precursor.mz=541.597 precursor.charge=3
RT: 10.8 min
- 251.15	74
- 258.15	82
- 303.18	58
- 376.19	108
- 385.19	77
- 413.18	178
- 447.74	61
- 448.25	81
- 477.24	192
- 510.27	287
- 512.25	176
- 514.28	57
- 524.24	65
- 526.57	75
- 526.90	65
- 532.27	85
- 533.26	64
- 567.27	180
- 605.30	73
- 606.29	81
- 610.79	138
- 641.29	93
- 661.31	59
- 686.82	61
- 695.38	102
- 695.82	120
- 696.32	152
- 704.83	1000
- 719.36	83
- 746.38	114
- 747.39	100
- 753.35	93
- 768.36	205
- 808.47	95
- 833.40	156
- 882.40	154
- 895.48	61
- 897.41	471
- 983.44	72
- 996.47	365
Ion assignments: 376.19 = y3+, 477.24 = y4+, 605.30 = y5+, 768.36 = y6+, 897.41 = y7+, 996.47 = y8+, 567.27 = y9++, 610.79 = y10++, 661.31 = y11++, 704.83 = y12++, 695.82 = y12-H2O++, 696.32 = y12-NH3++, 413.18 = int. STSH
Match: TISTSHVEYQTSNR - 0.99
Mods: none
Bond coverage: 10 of 13
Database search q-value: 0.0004
Measured neutral mass: 1621.769 Da
Peptide ends: one end was not made by the enzyme
Order not shown by the fragments: T1-I2, S12-R14

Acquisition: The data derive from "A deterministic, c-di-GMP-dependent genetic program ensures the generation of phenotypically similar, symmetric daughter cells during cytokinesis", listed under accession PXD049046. The biological source of the sample is Myxococcus xanthus. Recorded for this sample: material: cells; treatment: biotin 100 µM and cephalexin 35 µg/ml; time: 4 h; medium: 1% CTT liquid medium; extract: streptavidin enrichment of biotinylated proteins, on-bead tryptic digest. The sample was digested using trypsin. Instrument: Orbitrap Exploris 480, HCD.